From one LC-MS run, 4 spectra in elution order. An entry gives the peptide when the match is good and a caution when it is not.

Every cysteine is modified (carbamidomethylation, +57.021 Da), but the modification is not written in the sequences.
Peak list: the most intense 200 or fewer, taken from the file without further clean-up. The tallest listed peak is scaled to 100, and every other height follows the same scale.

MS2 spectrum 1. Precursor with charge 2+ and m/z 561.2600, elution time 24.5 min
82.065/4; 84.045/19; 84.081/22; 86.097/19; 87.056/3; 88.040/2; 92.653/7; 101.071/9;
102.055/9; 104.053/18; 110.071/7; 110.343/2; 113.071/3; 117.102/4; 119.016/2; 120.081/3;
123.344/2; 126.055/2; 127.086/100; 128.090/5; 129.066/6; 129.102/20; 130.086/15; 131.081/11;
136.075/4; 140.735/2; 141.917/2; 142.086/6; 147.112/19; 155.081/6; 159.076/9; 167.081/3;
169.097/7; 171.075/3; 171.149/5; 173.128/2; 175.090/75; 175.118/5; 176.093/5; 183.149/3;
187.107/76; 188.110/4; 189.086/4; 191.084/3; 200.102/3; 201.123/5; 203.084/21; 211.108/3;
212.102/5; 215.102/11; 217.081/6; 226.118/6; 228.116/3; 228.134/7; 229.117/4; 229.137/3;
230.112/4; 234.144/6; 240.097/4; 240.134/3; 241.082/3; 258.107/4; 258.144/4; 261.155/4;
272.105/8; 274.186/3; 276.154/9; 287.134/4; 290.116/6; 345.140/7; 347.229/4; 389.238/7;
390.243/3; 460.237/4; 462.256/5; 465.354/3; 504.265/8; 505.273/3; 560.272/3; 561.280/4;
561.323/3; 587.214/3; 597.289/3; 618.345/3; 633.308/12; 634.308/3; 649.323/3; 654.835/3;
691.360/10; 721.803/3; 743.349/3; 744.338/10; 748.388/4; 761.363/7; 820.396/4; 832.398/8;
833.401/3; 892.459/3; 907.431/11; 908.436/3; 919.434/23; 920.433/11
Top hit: AMSAQEDLEK
Confidence: very strong
Other candidates: nothing close
Peak identities: imm E-H2O = 84.045, imm K-NH3 = 84.081, imm L/I = 86.097, imm D = 88.040, imm Q = 101.071, imm E = 102.055, imm M = 104.053, y1-H2O = 129.102, y1-NH3 = 130.086, y1 = 147.112, a2 = 175.090, a2 isotope = 176.093, b2 = 203.084, y2-H2O = 258.144, b3-H2O = 272.105, y2 = 276.154, int(SAQ) = 287.134, b3 = 290.116, y3 = 389.238, y3 isotope = 390.243, y4 = 504.265, y4 isotope = 505.273, y5 = 633.308, y5 isotope = 634.308, y6-H2O = 743.349, y6-NH3 = 744.338, y6 = 761.363, y7 = 832.398, y7 isotope = 833.401, y8 = 919.434, y8 isotope = 920.433

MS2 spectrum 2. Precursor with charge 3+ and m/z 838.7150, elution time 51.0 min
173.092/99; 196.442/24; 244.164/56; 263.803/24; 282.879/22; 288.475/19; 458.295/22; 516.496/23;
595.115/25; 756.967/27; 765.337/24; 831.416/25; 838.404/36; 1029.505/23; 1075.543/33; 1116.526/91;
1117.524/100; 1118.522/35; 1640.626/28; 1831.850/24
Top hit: TAEEQTSEGQHSIPMEGEDITPK
Confidence: weak
Other candidates: nothing close
Peak identities: b2 = 173.092, y2 = 244.164, y4 = 458.295, y10 = 1116.526, y10 isotope = 1117.524, y10 2nd isotope = 1118.522

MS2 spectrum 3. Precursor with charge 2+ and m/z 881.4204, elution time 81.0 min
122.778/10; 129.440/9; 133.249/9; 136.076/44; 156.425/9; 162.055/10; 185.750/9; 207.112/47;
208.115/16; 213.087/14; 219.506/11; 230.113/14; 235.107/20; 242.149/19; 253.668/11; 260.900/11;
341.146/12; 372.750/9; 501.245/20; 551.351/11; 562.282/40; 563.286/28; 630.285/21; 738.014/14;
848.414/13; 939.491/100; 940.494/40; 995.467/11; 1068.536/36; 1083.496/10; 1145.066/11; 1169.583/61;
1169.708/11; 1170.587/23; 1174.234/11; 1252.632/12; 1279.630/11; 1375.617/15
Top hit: AYETQTEPVLEYYR
Confidence: strong
Other candidates: nothing close
Peak identities: imm Y = 136.076, a2 = 207.112, a2 isotope = 208.115, int(TQ) = 230.113, b2 = 235.107, y3 = 501.245, y4 = 630.285, y7 = 939.491, y7 isotope = 940.494, y8 = 1068.536, y9 = 1169.583, y9 isotope = 1170.587, y10-H2O = 1279.630

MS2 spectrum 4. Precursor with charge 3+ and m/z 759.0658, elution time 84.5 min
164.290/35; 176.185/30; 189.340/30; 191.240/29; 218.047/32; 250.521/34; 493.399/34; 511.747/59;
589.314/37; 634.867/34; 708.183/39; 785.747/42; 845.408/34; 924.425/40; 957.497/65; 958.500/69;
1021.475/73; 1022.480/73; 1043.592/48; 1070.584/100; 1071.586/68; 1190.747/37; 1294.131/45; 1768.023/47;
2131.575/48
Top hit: IISREVSDGIIAPGYDEEALK
Confidence: strong
Other candidates: nothing close
Peak identities: y5 = 589.314, y8 = 924.425, b9 = 957.497, b9 isotope = 958.500, y9 = 1021.475, y9 isotope = 1022.480, b10 = 1070.584, b10 isotope = 1071.586

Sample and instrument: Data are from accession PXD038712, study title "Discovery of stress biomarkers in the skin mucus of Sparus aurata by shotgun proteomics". Sample from Sparus aurata. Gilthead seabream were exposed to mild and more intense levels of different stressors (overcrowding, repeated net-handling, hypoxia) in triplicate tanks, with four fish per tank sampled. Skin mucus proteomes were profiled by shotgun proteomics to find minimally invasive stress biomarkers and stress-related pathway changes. Experimental condition: material: skin mucus; treatment: hypoxia. The peptides result from digestion with trypsin. MS/MS acquired on Q Exactive.